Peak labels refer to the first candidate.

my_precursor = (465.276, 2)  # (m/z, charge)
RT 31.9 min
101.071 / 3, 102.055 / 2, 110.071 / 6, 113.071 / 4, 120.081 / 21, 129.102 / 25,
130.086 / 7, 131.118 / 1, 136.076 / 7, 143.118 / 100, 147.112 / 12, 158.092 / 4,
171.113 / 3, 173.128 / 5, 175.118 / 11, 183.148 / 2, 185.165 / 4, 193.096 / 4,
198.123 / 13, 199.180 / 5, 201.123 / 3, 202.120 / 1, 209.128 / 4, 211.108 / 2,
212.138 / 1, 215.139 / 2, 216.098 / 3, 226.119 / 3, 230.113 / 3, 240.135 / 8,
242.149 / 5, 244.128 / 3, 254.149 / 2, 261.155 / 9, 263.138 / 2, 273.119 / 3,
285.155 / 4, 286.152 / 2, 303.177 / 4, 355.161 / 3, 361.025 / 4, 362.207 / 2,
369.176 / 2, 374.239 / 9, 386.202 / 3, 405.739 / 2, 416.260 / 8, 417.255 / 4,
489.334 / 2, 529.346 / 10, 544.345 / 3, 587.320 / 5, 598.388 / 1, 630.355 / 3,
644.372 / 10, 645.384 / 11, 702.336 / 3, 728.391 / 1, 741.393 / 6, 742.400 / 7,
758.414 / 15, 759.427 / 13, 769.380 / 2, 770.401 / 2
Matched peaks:
y1 147.112
y2 261.155
y3 374.239
y5 544.345
y6 645.384
y7 759.427
b1 171.113
b2 285.155
b3 386.202
y1-H2O 129.102
y1-NH3 130.086
y2-NH3 244.128
y7-NH3 742.400
b3-NH3 369.176
a1 143.118
NT internal 216.098
NTG internal 273.119
Rank 1: (cam)-LNTGILNK
Conf.: highly likely
Chemical formula: C40H72N12O13
Matched intensity: 50%
Bonds covered: 6 of 7
Source protein: DNA topoisomerase 1 (Top1, Q04750)
Protein positions: 570-577
Measured neutral mass: 928.537 Da

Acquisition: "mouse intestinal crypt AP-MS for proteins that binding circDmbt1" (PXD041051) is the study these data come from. Source organism: Mus musculus. Experimental condition: material: intestinal crypt protein extract; treatment: circDmbt1 RNA probe pull-down; extract: biotin RNA probe pull-down eluate. Proteins were digested with trypsin. Acquired on Q Exactive with HCD.